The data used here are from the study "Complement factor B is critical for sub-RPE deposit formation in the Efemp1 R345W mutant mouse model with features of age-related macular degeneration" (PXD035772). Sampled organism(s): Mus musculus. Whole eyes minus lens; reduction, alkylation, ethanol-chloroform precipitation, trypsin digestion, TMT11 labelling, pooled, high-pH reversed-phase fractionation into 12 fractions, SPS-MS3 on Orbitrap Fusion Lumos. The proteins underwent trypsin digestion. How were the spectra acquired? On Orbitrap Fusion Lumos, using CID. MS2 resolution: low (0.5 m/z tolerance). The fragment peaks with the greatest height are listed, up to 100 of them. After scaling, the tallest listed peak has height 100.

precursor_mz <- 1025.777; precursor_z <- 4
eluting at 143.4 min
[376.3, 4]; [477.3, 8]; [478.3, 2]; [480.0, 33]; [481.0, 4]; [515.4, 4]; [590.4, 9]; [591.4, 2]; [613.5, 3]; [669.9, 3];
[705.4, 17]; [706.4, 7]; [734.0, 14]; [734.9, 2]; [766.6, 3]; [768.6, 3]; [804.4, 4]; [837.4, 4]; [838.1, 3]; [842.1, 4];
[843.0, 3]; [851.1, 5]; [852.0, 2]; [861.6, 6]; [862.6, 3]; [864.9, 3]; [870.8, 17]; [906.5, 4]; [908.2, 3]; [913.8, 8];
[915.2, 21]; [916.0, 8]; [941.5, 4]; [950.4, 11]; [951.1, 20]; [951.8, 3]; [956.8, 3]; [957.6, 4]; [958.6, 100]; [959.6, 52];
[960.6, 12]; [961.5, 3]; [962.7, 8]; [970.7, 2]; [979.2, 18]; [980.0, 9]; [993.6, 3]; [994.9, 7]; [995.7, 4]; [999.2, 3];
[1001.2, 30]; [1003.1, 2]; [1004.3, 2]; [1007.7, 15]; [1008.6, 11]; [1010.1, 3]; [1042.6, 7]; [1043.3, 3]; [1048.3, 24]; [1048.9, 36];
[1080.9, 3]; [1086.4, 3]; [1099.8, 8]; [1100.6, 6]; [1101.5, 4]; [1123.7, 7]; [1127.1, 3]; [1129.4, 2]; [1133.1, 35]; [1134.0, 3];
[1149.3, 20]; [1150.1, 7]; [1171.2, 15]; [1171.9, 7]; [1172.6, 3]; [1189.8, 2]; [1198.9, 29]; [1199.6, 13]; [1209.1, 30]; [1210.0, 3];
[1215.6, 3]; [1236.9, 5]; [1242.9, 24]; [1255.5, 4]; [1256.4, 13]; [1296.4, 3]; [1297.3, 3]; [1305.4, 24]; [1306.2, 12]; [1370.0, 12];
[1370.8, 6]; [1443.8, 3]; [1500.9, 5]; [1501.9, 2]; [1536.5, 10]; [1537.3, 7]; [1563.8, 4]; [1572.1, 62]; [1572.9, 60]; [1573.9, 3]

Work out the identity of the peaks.
376.3: y1
477.3: y2
478.3: y2 iso1
480.0: y7++
590.4: y3
591.4: y3 iso1
705.4: y4
706.4: y4 iso1
734.0: b8++
804.4: y5
861.6: y6
862.6: y6 iso1
870.8: b20+++
913.8: b21+++
915.2: b11++
950.4: b12++ or b4-NH3
958.6: y7
959.6: y7 iso1
962.7: b22+++
979.2: b13++
1001.2: b23+++
1007.7: b14++
1048.3: b25+++
1099.8: b27+++
1149.3: b17++
1171.2: b29+++
1198.9: b18++
1215.6: y10
1305.4: b20++
1370.0: b21++
1500.9: b23++
1536.5: b24++
1572.1: b25++

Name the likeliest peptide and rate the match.
- (tmt)-K(tmt)NHEEELQSFQAGGPGEVNVEM(ox)DAAPGVDLTK(tmt)	99%